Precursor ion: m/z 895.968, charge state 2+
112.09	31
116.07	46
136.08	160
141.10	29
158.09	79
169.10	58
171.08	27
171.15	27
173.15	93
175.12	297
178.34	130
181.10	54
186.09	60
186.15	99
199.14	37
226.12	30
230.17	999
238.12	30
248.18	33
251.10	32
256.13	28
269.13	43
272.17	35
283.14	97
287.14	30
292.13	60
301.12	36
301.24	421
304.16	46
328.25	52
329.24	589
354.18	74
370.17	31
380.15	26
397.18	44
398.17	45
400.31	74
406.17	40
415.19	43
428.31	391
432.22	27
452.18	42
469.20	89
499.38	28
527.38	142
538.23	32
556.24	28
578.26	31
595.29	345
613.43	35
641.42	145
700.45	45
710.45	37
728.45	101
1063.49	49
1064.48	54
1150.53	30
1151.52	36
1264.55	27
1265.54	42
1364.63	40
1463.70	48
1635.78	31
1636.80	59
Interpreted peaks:
R-NH3 immonium	112.09
Y immonium	136.08
internal PA-CO	141.10
y1-NH3+	158.09
internal PA	169.10
internal VV-CO	171.15
y1+	175.12
internal AN	186.09
internal VV	199.14
cleaved tag	230.17
internal SPA-H2O	238.12
internal SPA	256.13
internal PAN	283.14
y2-NH3+	287.14
internal YQ	292.13
internal NAD	301.12
a1+	301.24
y2+	304.16
b1+	329.24
internal PANA	354.18
internal NSPA	370.17
a2+	400.31
y3-NH3+	415.19
b2+	428.31
y3+	432.22
internal PANAD	469.20
a3+	499.38
b3+	527.38
y4-NH3+	578.26
y4+	595.29
a4+	613.43
b4+	641.42
a5+	700.45
b5-H2O+	710.45
b5+	728.45
y9+	1063.49
y9+ M+1	1064.48
y11+	1264.55
Likeliest peptide: (+229.16)-VVVNSPANADYQER 99%
Modified residues: a TMT 6/10/11-plex tag on the N-terminus
Formula: C74[13C]4H124N21[15N]O26
Calculated mass: 1789.9162 Da
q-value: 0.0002
Source protein: Isoform 2 of LIM domain-binding protein 3 (LDB3, O75112-2)

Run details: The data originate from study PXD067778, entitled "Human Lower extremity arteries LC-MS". The sample originates from Homo sapiens. The study screens proteins in lower extremity arteries from patients with type 2 diabetes and from non-diabetic controls to find therapeutic targets for diabetic vascular complications. Three diabetic and three control artery samples, obtained at amputation, were labelled with a 6-plex TMT and measured together in repeated injections. Experimental condition: material: lower extremity artery. Enzyme used for proteolysis: trypsin. These are HCD spectra acquired on TripleTOF 5600.